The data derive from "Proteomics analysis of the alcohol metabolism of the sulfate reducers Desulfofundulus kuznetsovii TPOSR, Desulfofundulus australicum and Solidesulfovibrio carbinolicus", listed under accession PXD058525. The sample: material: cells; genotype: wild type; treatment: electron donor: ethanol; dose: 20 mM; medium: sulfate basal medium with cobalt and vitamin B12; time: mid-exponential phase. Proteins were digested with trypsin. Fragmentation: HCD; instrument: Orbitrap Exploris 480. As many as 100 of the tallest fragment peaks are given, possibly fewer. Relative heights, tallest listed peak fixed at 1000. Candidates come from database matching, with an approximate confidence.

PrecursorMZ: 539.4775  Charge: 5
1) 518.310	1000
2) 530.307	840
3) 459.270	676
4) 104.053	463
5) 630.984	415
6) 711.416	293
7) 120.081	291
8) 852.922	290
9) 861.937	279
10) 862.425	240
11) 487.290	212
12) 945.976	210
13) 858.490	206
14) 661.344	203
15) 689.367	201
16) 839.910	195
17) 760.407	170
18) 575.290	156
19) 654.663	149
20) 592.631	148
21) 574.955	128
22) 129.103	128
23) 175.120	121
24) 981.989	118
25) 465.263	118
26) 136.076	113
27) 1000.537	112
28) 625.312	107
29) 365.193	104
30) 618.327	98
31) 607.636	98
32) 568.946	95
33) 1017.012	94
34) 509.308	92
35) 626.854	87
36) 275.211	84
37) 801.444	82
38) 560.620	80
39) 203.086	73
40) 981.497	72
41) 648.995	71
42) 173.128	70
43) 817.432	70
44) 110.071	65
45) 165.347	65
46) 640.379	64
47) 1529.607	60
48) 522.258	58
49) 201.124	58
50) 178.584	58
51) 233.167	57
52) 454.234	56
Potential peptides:
  LNHVGVFPYHREDGTPAAAMAGQVR (strong, 90%)
Formula: C118H181N37O34S
Error: +8.1 ppm
Explained intensity: 51%
Backbone bonds with an ion: 9 of 24
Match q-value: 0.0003
Source protein: Ribosomal protein uS12 methylthiotransferase RimO (rimO, A0A4V0YQE2)
Location: 318-342
Observed mass: 2692.351 Da
Matched peaks:
- y1, 175.120
- y4, 459.270
- y5, 530.307
- y6, 661.344
- b3, 365.193
- b13(3+), 522.258
- b15(2+), 861.937
- b15(3+), 574.955
- b17(2+), 945.976
- b17(3+), 630.984
- b18(2+), 981.497
- b18(3+), 654.663
- b19(2+), 1017.012
- b15-H2O(2+), 852.922
- int(AM), 203.086
- imm M, 104.053
- imm H, 110.071
- imm F, 120.081
- imm Y, 136.076
- b15(3+) M+1, 575.290